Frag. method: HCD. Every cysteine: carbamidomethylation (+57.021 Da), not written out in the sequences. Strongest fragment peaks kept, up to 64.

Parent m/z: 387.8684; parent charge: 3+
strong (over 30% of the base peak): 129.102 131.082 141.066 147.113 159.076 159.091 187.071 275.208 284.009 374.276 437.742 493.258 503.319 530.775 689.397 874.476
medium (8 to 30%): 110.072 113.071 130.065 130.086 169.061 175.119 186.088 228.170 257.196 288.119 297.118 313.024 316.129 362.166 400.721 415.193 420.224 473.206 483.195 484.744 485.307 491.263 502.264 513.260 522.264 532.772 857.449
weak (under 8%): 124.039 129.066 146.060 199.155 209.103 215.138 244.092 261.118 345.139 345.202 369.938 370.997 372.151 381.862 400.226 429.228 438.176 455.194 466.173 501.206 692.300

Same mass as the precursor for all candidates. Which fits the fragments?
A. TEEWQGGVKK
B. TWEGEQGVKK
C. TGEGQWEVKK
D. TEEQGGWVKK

C: TGEGQWEVKK. The matched b and y ions number 4 for A, 6 for B, 13 for C and 4 for D.

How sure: 99%
Fragment matches:
  147.11 y1
  275.21 y2
  374.28 y3
  503.32 y4
  689.40 y5
  345.20 y5++
  874.48 y7
  437.74 y7++
  502.26 y8++
  530.78 y9++
  159.08 b2
  288.12 b3
  345.14 b4
  129.10 y1-H2O
  130.09 y1-NH3
  257.20 y2-H2O
  485.31 y4-H2O
  400.23 y6-H2O++
  400.72 y6-NH3++
  857.45 y7-NH3
  429.23 y7-NH3++
  493.26 y8-H2O++
  522.26 y9-NH3++
  141.07 b2-H2O
  131.08 a2
  381.86 parent-H2O+++
  169.06 internal-GE-H2O
  186.09 internal-GQ
  187.07 internal-GE
  228.17 internal-VK
  244.09 internal-GEG
  316.13 internal-WE
  372.15 internal-GEGQ
  501.21 internal-EGQW
  159.09 imm W